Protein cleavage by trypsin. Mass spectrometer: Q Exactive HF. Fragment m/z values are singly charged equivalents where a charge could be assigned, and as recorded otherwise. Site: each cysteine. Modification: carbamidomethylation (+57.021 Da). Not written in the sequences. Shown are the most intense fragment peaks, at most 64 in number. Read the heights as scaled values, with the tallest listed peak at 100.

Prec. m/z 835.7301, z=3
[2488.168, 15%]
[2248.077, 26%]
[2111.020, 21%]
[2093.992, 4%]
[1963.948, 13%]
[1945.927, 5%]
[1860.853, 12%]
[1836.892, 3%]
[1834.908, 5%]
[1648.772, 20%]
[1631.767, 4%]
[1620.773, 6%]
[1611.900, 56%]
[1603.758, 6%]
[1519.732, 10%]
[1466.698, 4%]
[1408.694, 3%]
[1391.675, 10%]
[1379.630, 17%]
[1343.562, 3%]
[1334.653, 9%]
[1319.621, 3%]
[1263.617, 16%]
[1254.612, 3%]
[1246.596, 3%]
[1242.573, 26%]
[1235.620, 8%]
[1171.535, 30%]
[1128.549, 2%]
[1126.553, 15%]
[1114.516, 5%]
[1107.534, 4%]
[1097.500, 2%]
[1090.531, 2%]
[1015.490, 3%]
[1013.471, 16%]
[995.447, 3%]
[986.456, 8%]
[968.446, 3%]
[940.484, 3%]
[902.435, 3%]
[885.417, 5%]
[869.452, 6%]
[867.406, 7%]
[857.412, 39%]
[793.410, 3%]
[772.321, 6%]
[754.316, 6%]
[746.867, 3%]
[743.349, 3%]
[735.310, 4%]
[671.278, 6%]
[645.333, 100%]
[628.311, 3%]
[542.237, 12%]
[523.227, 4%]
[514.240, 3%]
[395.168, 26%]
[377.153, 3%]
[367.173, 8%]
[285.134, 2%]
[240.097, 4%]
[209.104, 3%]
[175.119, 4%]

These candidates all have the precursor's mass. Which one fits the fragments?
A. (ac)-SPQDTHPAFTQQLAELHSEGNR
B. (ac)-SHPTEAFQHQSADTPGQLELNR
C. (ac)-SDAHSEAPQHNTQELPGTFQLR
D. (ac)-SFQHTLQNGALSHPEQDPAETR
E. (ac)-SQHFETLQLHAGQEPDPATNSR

E, which is (ac)-SQHFETLQLHAGQEPDPATNSR.

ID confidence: 0.99
Fragment annotation: y(1) = 175.119, y(6) = 645.333, y(8) = 857.412, y(9) = 986.456, y(10) = 1114.516, y(11) = 1171.535, y(12) = 1242.573, y(13) = 1379.630, y(14)++ = 746.867, y(15) = 1620.773, y(17) = 1834.908, y(18) = 1963.948, y(19) = 2111.020, y(20) = 2248.077, b(3) = 395.168, b(4) = 542.237, b(5) = 671.278, b(6) = 772.321, b(7) = 885.417, b(8) = 1013.471, b(9) = 1126.553, b(10) = 1263.617, b(11) = 1334.653, b(12) = 1391.675, b(13) = 1519.732, b(14) = 1648.772, b(16) = 1860.853, y(6)-NH3 = 628.311, y(9)-H2O = 968.446, y(15)-NH3 = 1603.758, y(18)-H2O = 1945.927, y(19)-NH3 = 2093.992, b(2)-H2O = 240.097, b(3)-H2O = 377.153, b(6)-H2O = 754.316, b(7)-H2O = 867.406, b(10)-NH3 = 1246.596, a(3) = 367.173, a(4) = 514.240, a(10) = 1235.620, internal HA = 209.104, internal HF = 285.134